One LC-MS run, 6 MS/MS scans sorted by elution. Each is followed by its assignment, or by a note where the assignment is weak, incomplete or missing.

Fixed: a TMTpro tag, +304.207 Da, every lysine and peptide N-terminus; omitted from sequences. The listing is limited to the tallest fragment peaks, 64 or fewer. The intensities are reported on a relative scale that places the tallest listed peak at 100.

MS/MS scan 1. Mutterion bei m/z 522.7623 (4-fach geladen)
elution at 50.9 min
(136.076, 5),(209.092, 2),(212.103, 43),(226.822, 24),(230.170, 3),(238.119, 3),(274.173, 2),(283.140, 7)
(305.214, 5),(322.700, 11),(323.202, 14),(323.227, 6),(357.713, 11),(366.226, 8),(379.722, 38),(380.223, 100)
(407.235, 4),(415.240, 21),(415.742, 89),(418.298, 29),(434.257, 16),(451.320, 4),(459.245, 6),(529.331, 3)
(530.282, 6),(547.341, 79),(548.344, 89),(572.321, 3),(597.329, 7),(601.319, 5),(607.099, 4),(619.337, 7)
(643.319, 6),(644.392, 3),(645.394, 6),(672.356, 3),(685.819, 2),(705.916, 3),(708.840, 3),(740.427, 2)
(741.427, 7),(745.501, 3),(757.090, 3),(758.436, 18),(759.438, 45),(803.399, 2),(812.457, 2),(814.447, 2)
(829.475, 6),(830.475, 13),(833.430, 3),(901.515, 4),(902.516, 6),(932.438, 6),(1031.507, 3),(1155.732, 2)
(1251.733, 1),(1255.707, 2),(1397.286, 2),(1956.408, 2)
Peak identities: 434.257 b1; 619.337 b3; 530.282 y4; 459.245 y3; 932.438 y8; 643.319 b9^2; 601.319 y5; 305.214 tag ion; 672.356 y6; 1031.507 y9; 708.840 b10^2; 833.430 b5; 803.399 y7; 685.819 y12^2
Match: EQGVN(deam)SHVEMAAAFHR
Probability: 90%
Share of listed intensity explained: 9%
Measured neutral mass: 2087.020 Da

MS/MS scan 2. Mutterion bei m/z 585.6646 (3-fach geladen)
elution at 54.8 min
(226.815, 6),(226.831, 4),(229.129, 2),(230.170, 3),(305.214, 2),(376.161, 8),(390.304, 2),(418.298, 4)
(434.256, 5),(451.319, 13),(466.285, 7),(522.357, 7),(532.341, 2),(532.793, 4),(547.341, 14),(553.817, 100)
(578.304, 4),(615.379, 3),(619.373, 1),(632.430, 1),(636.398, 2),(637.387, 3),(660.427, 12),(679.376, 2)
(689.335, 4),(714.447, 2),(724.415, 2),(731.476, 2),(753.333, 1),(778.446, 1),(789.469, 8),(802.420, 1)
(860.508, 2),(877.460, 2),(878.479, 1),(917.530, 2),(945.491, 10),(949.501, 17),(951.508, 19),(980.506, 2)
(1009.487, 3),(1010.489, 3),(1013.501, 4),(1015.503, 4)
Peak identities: 949.501 y7-NH3; 547.341 b2; 451.319 y1; 660.427 b3; 789.469 b4; 522.357 y2; 434.256 b1; 637.387 y3; 305.214 tag ion; 917.530 b6; 877.460 y6-H2O; 860.508 b5; 724.415 y4; 632.430 a3; 619.373 y3-H2O
Match: ELIEAGNSN(deam)AK
Probability: 75%
Could also be: ELIEAGN(deam)SNAK (15%)
Species: Bdellovibrio bacteriovorus
Measured neutral mass: 1753.972 Da

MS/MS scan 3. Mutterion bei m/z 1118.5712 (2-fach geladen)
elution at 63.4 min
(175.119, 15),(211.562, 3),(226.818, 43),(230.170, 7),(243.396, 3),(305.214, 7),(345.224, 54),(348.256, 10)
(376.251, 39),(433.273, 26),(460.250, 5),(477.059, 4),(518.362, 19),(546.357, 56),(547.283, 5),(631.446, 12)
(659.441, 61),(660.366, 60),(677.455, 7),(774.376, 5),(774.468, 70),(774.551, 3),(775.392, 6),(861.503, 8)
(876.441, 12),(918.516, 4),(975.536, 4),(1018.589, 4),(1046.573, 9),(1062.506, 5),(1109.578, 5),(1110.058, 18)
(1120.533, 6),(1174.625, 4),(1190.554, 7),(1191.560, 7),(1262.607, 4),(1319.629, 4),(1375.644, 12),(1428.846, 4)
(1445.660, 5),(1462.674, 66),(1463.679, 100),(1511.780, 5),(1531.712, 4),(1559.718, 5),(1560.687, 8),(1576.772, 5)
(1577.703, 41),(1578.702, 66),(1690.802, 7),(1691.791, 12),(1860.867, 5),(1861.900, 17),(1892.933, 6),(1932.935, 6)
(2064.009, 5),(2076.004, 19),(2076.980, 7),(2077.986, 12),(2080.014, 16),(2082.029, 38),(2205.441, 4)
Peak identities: 1463.679 y16 iso1; 774.468 b5; 1462.674 y16; 1578.702 y17 iso1; 659.441 b4; 660.366 y6; 546.357 b3; 345.224 y3; 1577.703 y17; 376.251 b1; 433.273 b2; 518.362 a3; 1110.058 precursor-NH3^2; 175.119 y1; 1375.644 y15; 631.446 a4; 876.441 y8; 348.256 a1; 1046.573 b9; 1560.687 y17-NH3; 861.503 b6; 1191.560 y12 iso1; 1190.554 y12; 305.214 tag ion; 775.392 y7; 460.250 y4; 1576.772 b15; 1445.660 y16-NH3; 1062.506 y10; 547.283 y5; 1018.589 a9; 975.536 b8; 918.516 b7
Match: AGLIN(deam)SGGAAGGETDLSDAVR
Probability: 99%
Share of listed intensity explained: 75%
Measured neutral mass: 2235.128 Da

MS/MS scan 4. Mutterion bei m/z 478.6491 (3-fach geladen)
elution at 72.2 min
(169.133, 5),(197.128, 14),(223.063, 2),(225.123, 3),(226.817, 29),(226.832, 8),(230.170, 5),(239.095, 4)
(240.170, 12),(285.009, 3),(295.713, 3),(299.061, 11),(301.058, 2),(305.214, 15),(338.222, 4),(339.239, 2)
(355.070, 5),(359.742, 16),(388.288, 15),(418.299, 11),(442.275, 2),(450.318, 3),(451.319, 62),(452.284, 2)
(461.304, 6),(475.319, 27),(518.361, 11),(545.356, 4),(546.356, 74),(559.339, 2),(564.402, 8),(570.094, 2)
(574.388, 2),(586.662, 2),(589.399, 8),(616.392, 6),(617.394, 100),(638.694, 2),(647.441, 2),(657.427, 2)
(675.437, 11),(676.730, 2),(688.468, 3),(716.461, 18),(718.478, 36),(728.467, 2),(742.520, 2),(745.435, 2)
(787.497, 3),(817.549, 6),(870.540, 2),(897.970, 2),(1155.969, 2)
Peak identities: 617.394 b4; 546.356 b3; 451.319 y1; 718.478 y4; 475.319 b2; 716.461 b5; 359.742 y4^2; 305.214 tag ion; 197.128 int T(-h2o)L; 418.299 b1; 518.361 a3; 564.402 y2; 589.399 a4; 817.549 y5; 169.133 int T(-h2o)L-CO; 688.468 a5; 787.497 b6; 870.540 b7; 647.441 y3
Match: LGAAVAT(-h2o)LK
Probability: 90%
Share of listed intensity explained: 72%
Measured neutral mass: 1432.925 Da

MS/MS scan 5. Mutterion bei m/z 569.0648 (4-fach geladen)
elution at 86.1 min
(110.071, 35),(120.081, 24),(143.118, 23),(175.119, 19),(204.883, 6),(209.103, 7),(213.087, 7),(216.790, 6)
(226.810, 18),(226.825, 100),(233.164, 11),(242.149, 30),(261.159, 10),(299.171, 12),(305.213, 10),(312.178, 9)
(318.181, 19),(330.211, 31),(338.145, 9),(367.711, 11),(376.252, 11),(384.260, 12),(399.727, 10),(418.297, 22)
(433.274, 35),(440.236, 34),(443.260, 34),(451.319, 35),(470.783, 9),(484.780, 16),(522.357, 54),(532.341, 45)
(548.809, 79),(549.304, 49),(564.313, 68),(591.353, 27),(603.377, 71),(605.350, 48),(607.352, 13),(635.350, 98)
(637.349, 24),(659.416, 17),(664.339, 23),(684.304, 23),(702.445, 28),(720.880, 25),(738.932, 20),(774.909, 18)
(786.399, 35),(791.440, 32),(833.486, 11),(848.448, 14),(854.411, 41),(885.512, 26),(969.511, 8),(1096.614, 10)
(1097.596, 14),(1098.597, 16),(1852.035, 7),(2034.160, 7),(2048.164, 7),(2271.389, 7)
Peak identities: nothing assigned
Match: unidentified
Measured neutral mass: 2272.230 Da

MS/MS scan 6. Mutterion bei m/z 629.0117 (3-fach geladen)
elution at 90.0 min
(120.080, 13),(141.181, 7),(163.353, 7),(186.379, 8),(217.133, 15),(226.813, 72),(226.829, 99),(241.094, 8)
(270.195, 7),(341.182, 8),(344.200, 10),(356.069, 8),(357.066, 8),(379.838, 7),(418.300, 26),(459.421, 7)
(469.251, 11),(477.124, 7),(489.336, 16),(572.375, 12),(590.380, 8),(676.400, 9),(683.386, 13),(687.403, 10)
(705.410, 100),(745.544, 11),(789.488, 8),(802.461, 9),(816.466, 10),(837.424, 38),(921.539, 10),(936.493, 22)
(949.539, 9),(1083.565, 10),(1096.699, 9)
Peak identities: 705.410 b4; 837.424 y7; 418.300 b1; 936.493 y8; 489.336 b2; 120.080 immonium F; 683.386 y5; 572.375 b3-H2O; 469.251 y3; 687.403 b4-H2O; 1083.565 y9; 921.539 a6; 949.539 b6; 802.461 b5; 590.380 b3
Match: IATDPFVGN(-nh3)LTFFR
Probability: 75%
Could also be: another sequence or form (25%)
Measured neutral mass: 1884.013 Da

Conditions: Enzymatic digestion was performed using trypsin. Run on Orbitrap Fusion Lumos.